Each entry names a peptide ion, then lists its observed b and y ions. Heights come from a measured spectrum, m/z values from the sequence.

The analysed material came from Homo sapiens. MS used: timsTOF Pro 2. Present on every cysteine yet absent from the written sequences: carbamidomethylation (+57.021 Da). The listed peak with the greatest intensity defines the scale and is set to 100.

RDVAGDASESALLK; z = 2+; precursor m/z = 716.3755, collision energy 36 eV
260.197 (74.3) <y2>
499.262 (88.6) <b5>
614.289 (85.7) <b6>
685.326 (100.0) <b7>
988.433 (40.0) <b10>
990.510 (39.0) <y10>
1059.470 (20.0) <b11>
1172.554 (49.5) <b12>

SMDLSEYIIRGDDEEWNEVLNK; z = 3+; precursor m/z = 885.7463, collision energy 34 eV
261.156 (34.7) <y2>
334.107 (62.6) <b3>
447.191 (40.1) <b4>
516.261 (65.3) <y8++>
534.223 (48.2) <b5>
602.351 (54.5) <y5>
604.803 (45.0) <b10++>
663.265 (45.0) <b6>
690.827 (64.0) <b12++>
695.810 (38.3) <y11++>
716.394 (24.3) <y6>
802.371 (47.8) <y13++>
812.862 (49.1) <b14++>
826.329 (27.5) <b7>
858.913 (39.6) <y14++>
877.383 (36.5) <b15++>
902.473 (38.3) <y7>
915.455 (42.3) <y15++>
939.413 (26.1) <b8>
970.423 (30.2) <b16++>
996.987 (49.6) <y16++>
1027.444 (40.6) <b17++>
1031.516 (41.9) <y8>
1052.497 (32.9) <b9>
1061.508 (32.0) <y17++>
1091.965 (45.9) <b18++>
1105.024 (92.8) <y18++>
1141.500 (29.7) <b19++>
1160.558 (41.9) <y9>
1161.566 (100.0) <y19++>
1198.042 (40.6) <b20++>
1208.598 (60.8) <b10>
1219.079 (69.8) <y20++>
1275.585 (34.7) <y10>
1284.600 (9.9) <y21++>

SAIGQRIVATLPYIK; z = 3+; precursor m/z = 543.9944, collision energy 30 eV
520.313 (55.1) <y4>
587.371 (55.1) <y10++>
613.342 (53.0) <b6>
633.397 (3.6) <y5>
651.401 (32.8) <y11++>
679.911 (34.8) <y12++>
726.426 (56.3) <b7>
736.453 (100.0) <y13++>
771.972 (45.8) <y14++>
805.482 (15.0) <y7>
825.494 (23.9) <b8>
896.531 (31.6) <b9>
904.550 (44.1) <y8>
997.579 (19.4) <b10>

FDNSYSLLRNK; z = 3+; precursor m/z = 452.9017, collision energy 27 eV
263.103 (15.4) <b2>
417.257 (27.4) <y3>
490.780 (54.1) <y8++>
530.341 (20.5) <y4>
547.801 (39.4) <y9++>
605.315 (52.1) <y10++>
605.796 (65.6) <b10++>
643.425 (100.0) <y5>
730.457 (45.6) <y6>
893.520 (42.1) <y7>
980.552 (32.4) <y8>

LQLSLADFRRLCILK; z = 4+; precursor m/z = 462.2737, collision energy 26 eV
553.337 (39.0) <y8++>
610.850 (54.2) <y9++>
646.369 (62.8) <y10++>
702.911 (79.2) <y11++>
746.427 (100.0) <y12++>

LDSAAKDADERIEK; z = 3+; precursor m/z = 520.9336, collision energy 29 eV
229.118 (30.3) <b2>
316.150 (61.0) <b3>
337.695 (51.5) <y5++>
430.727 (47.7) <y7++>
552.288 (23.2) <y9++>
587.807 (9.1) <y10++>
623.325 (62.6) <y11++>
666.841 (100.0) <y12++>
674.383 (24.5) <y5>
707.844 (33.2) <b13++>
724.355 (67.2) <y13++>
860.447 (38.6) <y7>
887.411 (19.5) <b9>
975.474 (32.8) <y8>
1103.569 (30.3) <y9>

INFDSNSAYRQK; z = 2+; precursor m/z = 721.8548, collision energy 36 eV
375.203 (53.3) <b3>
431.272 (55.6) <y3>
665.373 (84.4) <y5>
752.405 (33.3) <y6>
778.337 (46.7) <b7>
866.448 (79.2) <y7>
953.480 (100.0) <y8>
1068.507 (94.8) <y9>
1215.575 (47.4) <y10>
1329.618 (21.5) <y11>

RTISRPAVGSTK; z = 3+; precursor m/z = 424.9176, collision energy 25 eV
258.156 (92.7) <b2>
458.272 (70.1) <b4>
469.780 (64.9) <b9++>
513.296 (100.0) <b10++>
563.820 (87.6) <b11++>
659.372 (16.8) <y7>
782.463 (36.5) <b7>

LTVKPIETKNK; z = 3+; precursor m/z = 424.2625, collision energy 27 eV
389.251 (59.2) <y3>
442.302 (42.4) <b4>
479.290 (94.2) <y8++>
490.298 (57.1) <y4>
528.824 (95.8) <y9++>
539.355 (56.5) <b5>
579.348 (67.5) <y10++>
619.341 (46.1) <y5>
652.439 (38.2) <b6>
732.425 (100.0) <y6>
829.478 (79.1) <y7>
957.573 (44.5) <y8>